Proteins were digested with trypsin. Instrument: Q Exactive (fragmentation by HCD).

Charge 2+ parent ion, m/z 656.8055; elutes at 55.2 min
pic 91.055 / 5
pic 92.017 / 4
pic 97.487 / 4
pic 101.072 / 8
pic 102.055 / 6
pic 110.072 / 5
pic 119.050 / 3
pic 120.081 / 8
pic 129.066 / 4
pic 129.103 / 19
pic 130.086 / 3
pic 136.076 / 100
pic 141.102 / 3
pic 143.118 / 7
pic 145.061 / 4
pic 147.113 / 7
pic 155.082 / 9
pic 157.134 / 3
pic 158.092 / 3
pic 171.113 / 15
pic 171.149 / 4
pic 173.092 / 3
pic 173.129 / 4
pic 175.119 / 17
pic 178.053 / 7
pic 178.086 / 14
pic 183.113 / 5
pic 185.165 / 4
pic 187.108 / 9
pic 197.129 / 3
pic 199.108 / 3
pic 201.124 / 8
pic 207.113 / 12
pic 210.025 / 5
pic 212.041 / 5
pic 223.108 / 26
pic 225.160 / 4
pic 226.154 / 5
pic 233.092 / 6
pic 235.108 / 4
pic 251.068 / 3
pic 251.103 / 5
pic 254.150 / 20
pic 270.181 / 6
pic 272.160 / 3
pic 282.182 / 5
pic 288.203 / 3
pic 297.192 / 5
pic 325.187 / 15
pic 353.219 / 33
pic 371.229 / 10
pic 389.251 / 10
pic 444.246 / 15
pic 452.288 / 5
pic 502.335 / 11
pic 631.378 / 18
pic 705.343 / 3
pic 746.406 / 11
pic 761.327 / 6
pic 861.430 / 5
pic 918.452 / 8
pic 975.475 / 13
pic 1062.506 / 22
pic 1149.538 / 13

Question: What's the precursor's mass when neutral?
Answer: Evaluating 2 × (m/z − 1.00728) gives 1311.596 Da.

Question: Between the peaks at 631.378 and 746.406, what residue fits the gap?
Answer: Here the gap is 115.028, a match for aspartate (D) with its residue mass of 115.027.

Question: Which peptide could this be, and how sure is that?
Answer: YSSGGDDEITLR
Probability correct: 99%

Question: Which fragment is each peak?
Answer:
102.055: immonium E
136.076: immonium Y
145.061: internal SG
158.092: y1-NH3
175.119: y1
223.108: a2
233.092: b2-H2O
251.103: b2
288.203: y2
389.251: y3
502.335: y4
631.378: y5
746.406: y6
861.430: y7
918.452: y8
975.475: y9
1062.506: y10
1149.538: y11